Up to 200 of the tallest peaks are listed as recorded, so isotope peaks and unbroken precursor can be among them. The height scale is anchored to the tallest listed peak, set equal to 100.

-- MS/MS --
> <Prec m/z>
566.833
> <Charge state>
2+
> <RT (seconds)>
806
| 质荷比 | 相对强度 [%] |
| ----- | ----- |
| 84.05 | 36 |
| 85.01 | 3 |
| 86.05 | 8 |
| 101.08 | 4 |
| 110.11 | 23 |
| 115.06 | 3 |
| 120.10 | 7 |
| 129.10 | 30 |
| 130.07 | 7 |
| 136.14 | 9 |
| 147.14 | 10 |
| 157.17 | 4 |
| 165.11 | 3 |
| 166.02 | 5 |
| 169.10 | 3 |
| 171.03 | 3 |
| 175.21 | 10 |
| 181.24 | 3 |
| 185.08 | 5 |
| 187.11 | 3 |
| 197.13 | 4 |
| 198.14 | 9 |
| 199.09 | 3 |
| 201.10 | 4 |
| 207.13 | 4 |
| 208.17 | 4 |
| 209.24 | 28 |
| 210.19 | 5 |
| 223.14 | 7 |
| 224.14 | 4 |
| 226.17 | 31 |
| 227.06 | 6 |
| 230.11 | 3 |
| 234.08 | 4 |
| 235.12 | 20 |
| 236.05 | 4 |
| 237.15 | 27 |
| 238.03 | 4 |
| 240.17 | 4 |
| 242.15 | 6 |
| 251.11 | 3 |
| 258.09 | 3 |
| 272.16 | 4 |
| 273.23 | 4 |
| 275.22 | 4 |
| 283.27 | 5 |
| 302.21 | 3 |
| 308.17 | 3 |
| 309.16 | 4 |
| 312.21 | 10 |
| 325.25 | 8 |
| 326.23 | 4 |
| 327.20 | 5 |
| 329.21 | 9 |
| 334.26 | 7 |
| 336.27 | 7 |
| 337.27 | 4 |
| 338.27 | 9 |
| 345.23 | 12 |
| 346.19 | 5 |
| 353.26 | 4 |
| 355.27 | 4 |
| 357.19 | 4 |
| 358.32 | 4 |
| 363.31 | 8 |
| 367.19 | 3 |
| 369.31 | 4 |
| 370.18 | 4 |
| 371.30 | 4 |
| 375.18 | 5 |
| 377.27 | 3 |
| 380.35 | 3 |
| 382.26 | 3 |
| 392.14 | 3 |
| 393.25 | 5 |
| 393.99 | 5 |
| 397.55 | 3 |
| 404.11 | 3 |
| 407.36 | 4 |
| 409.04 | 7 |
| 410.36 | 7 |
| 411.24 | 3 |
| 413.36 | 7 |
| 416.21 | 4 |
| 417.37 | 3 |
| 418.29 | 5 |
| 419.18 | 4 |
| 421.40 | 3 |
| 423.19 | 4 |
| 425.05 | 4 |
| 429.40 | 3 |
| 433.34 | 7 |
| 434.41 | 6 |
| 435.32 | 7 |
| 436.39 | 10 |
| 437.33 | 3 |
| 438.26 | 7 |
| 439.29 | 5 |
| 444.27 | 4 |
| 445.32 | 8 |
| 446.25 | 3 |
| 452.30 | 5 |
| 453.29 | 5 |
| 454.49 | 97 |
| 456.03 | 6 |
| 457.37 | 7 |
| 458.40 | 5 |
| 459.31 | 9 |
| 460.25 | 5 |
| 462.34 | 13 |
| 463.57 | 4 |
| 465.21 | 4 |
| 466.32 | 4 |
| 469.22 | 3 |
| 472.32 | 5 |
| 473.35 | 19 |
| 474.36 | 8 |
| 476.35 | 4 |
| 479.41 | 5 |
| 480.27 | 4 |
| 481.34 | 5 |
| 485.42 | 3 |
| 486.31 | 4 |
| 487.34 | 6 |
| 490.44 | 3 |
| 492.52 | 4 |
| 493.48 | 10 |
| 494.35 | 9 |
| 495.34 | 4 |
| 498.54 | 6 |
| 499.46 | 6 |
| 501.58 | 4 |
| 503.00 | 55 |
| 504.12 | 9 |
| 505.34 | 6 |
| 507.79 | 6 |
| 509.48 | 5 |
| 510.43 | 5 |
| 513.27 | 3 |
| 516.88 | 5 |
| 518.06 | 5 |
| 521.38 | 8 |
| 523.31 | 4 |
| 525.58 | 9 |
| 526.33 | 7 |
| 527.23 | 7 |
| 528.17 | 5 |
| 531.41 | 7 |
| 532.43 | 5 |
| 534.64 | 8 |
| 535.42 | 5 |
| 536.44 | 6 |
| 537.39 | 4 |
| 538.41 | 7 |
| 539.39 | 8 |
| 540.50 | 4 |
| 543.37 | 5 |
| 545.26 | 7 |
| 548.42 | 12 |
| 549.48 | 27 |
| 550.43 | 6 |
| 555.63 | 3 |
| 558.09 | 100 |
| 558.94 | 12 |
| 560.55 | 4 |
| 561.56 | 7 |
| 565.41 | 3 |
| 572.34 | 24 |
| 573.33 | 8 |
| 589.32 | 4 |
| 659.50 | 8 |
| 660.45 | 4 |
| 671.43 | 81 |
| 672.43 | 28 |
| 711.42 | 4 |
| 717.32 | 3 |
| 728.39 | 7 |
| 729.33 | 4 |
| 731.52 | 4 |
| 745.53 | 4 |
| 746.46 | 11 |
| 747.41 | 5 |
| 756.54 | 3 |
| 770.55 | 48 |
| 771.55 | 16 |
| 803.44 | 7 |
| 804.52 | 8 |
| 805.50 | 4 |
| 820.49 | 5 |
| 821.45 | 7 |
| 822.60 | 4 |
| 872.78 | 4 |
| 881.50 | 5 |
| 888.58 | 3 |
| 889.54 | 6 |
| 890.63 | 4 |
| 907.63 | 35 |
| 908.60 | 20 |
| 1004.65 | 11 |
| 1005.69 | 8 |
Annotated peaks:
ion	m/z
y1 +R	175.21
y3 +PG	329.21
y4 +S	416.21
y5 +G	473.35
y5^2	237.15
y6 +V	572.34
y7 +V	671.43
y8 +V	770.55
y9 +H	907.63
y9^2	454.49
y10 +P	1004.65
y10^2	503.00
b2 +KP	226.17
b3 +H	363.31
b4 +V	462.34
b8	804.52
y3-17	312.21
b2-18	208.17
b2-17	209.24
b3-18	345.23
b4-17	445.32
b5-18	543.37
a2	198.14
precursor-18^2	558.09
H immonium	110.11
b4-17 13C	446.25
y5 13C	474.36
y6 13C	573.33
y7 13C	672.43
y8 13C	771.55
b8 13C	805.50
y9 13C	908.60
y10 13C	1005.69
Candidate sequences:
#1 KPHVVVGSPGR [secure]
Elemental formula: C50H85N17O13
Share of listed intensity explained: 45%
Bonds covered: 9 of 10
Protein: DEAD/DEAH box helicase family protein (TGME49_279330, A0A125YT38)
Organism: Toxoplasma gondii
Neutral mass: 1131.651 Da
Order taken from the database: P9-G10

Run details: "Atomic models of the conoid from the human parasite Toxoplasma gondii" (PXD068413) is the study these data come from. Organism: Toxoplasma gondii. The peptides come from proteins digested with trypsin. The instrument in this experiment was Orbitrap Eclipse. MS2 resolution: low (0.5 m/z tolerance).